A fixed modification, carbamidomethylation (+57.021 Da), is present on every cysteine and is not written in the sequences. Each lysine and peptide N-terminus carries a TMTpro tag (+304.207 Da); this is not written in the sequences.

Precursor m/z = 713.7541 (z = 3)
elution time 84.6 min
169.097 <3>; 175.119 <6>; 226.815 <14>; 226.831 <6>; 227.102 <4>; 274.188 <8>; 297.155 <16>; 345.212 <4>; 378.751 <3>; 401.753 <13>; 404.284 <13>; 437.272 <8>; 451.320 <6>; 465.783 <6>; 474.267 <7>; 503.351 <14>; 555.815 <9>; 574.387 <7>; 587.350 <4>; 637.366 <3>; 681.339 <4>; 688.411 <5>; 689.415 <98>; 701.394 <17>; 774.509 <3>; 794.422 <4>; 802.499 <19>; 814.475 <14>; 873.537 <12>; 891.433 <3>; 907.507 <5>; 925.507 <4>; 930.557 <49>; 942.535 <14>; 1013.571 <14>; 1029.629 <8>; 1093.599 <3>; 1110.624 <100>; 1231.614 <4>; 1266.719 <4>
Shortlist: {"VVADIAGVPAQINIAEVR": "99%"}
Modifications: only the fixed ones
Chemical formula: C89[13C]7H164N24[15N]2O28
Calculated mass: 2138.2384 Da
Error: +1.0 ppm
Share of listed intensity explained: 83%
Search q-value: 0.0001
Precursor neutral mass: 2138.240 Da
Order not fixed by the main ion series: A15-E16
Marked peaks:
169.097 → int. PA
175.119 → y1
274.188 → y2
297.155 → int. PAQ
404.284 → b1
474.267 → y4
503.351 → b2
555.815 → y10++
574.387 → b3
587.350 → y5
637.366 → int. PAQINI
689.415 → b4
701.394 → y6
774.509 → a5
802.499 → b5
814.475 → y7
873.537 → b6
925.507 → y8-NH3
930.557 → b7
942.535 → y8
1013.571 → y9
1029.629 → b8
1093.599 → y10-NH3
1110.624 → y10
1266.719 → y12

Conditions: Protein digestion was performed with trypsin. Spectrometer: Orbitrap Fusion Lumos.